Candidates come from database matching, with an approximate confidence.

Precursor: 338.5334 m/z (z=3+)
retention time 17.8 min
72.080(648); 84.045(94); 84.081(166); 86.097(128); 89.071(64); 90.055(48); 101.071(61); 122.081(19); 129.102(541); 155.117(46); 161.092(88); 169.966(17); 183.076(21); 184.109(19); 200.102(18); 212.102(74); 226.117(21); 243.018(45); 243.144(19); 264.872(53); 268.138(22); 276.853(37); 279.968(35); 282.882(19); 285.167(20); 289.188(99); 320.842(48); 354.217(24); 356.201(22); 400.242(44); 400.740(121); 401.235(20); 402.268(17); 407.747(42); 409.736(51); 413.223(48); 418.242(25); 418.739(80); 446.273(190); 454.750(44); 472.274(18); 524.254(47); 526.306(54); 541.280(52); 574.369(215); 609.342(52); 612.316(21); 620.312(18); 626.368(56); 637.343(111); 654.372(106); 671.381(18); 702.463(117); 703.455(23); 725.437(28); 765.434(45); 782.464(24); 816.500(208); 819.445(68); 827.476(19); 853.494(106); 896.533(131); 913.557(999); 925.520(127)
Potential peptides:
- AQRQQIKAA (good, 90%)
Mods: none
Elemental formula: C42H76N16O13
Explained intensity: 20%
Backbone bonds with an ion: 6 of 8
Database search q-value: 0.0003
Protein's organism: Homo sapiens
Order not shown by the fragments: A1-Q2
Labelled peaks: 84.045 -> Imm-Q-NH3, 84.081 -> Imm-K-NH3, 86.097 -> Imm-L/I, 90.055 -> y1, 101.071 -> Imm-Q, 161.092 -> y2, 183.076 -> b2-NH3, 200.102 -> b2, 289.188 -> y3, 356.201 -> b3, 402.268 -> y4, 407.747 -> y7++, 418.242 -> b7-H2O++, 418.739 -> b7-NH3++, 612.316 -> b5, 853.494 -> b7, 925.520 -> y8-NH3

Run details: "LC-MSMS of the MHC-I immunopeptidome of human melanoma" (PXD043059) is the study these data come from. Sample species: Homo sapiens. Experimental condition: extract: MHC class I immunoprecipitated peptides. The workflow contained no protease digestion step. Recorded on orbitrap.